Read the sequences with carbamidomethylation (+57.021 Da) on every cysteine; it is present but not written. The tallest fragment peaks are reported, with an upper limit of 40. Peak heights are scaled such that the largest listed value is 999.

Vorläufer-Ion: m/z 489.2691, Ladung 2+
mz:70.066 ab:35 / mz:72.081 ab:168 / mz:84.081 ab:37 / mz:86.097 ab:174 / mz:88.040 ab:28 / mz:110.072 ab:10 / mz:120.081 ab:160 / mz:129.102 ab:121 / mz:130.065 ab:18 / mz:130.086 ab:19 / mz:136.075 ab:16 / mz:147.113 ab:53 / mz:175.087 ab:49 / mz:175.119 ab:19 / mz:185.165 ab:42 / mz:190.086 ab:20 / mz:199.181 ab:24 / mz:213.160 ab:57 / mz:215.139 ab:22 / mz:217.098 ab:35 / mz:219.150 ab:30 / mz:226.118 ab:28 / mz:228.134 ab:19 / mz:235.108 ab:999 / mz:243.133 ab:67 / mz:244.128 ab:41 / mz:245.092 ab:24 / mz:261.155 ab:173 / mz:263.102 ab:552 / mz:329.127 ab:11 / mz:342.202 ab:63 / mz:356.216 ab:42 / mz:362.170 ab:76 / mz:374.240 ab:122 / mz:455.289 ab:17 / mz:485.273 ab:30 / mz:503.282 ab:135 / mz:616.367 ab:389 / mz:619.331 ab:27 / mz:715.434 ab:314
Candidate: DFVLELNK
Estimated probability: 99%
PTMs: none
Elemental formula: C45H72N10O14
Monoisotopic mass: 976.5229 Da
Precursor error: +0.7 ppm
From protein: Caffeoyl-CoA O-methyltransferase 1 (CCOAOMT1, O49499)
Residues whose order the peaks leave open: D1-F2
Peaks accounted for: 235.108 = a2, 263.102 = b2, 616.367 = y5, 715.434 = y6, 86.097 = L/I immonium, 261.155 = y2, 72.081 = V immonium, 120.081 = F immonium, 503.282 = y4, 374.240 = y3, 129.102 = y1-H2O, 362.170 = b3, 243.133 = internal LE, 342.202 = internal VLE, 213.160 = internal VL, 147.113 = y1, 185.165 = internal VL-CO, 356.216 = internal LEL, 244.128 = y2-NH3, 84.081 = K-NH3 immonium, 485.273 = y4-H2O, 88.040 = a1, 245.092 = b2-H2O, 215.139 = internal LE-CO, 130.086 = y1-NH3, 228.134 = internal LN, 455.289 = internal VLEL

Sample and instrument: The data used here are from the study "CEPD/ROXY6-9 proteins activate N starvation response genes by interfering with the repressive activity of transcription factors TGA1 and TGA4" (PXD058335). The sample derives from Arabidopsis thaliana. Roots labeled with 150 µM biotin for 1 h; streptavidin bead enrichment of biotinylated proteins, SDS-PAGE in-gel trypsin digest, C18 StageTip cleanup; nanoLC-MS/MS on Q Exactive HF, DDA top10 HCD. Recorded for this sample: strain: Col-0; material: root; treatment: biotin 150 µM, 1 h; extract: streptavidin pull-down of biotinylated proteins. The digestion used trypsin. Note that the instrument was Q Exactive HF. Processing: isotope clusters collapsed and converted to charge 1; other peaks left as measured.